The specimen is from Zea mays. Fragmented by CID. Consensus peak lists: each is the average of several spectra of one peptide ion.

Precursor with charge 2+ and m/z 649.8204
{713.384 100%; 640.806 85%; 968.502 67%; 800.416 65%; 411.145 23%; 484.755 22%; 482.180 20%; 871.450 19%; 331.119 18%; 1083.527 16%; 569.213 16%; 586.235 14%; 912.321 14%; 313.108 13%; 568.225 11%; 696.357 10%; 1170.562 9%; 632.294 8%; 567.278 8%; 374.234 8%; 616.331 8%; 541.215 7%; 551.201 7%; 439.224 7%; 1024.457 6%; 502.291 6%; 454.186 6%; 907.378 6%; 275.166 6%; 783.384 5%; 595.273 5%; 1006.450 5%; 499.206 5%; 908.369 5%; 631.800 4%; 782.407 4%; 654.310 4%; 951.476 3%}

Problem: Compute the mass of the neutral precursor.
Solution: Evaluating 2 × (m/z − 1.00728) gives 1297.626 Da.

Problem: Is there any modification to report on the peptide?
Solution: No, none to report.

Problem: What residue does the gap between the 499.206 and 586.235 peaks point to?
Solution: The spacing of 87.029 matches serine (S), whose residue mass is 87.032.

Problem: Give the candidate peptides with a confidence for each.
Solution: QSDPASPNQVQK
Estimated confidence: near certain, 99%

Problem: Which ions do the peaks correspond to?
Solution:
* 275.166 = y2
* 313.108 = b3-H2O
* 331.119 = b3
* 374.234 = y3
* 411.145 = b4-NH3
* 439.224 = internal PNQV
* 482.180 = b5-NH3
* 484.755 = y9^2
* 499.206 = b5
* 502.291 = y4
* 567.278 = internal PNQVQ
* 568.225 = b6-H2O
* 569.213 = b6-NH3
* 586.235 = b6
* 595.273 = internal PASPNQ
* 616.331 = y5
* 640.806 = parent-H2O^2
* 696.357 = y6-NH3
* 713.384 = y6
* 782.407 = y7-H2O
* 783.384 = y7-NH3
* 800.416 = y7
* 871.450 = y8
* 907.378 = b9-H2O
* 908.369 = b9-NH3
* 951.476 = y9-NH3
* 968.502 = y9
* 1006.450 = b10-H2O
* 1024.457 = b10
* 1083.527 = y10
* 1170.562 = y11

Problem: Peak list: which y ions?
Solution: y2, y3, y4, y5, y6, y7, y8, y9, y10 and y11.

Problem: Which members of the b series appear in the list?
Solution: b3, b5, b6 and b10.

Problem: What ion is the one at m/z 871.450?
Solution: The ion y8 gives the peak at m/z 871.450; it corresponds to the last 8 residues (ASPNQVQK), charge 1+.